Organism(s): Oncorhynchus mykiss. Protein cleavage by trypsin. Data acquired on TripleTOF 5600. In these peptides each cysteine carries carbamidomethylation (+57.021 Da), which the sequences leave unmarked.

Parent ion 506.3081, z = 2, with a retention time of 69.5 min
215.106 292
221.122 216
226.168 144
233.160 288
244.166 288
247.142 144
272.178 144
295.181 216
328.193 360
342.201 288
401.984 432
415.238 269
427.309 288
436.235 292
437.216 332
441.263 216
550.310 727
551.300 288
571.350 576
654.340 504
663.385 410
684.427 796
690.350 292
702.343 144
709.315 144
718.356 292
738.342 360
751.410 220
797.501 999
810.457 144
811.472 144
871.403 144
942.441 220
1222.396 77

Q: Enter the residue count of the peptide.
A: Length: 9 residues.

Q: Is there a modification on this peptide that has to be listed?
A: Negative.

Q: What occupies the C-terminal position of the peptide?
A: K = lysine.

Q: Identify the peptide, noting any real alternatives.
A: DVLLDLVPK
Estimated confidence: 98%
Other possibilities: none

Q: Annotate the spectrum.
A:
y2	244.166
y5	571.350
y6	684.427
y7	797.501
b2	215.106
b3	328.193
b4	441.263
internal LLD	342.201

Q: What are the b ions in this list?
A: b2, b3 and b4.

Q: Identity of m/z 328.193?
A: For m/z 328.193, the assignment is b3: the first 3 residues (DVL), charge 1+.

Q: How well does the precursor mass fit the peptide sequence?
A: By calculation the m/z is 506.3079, which means an error of +0.4 ppm.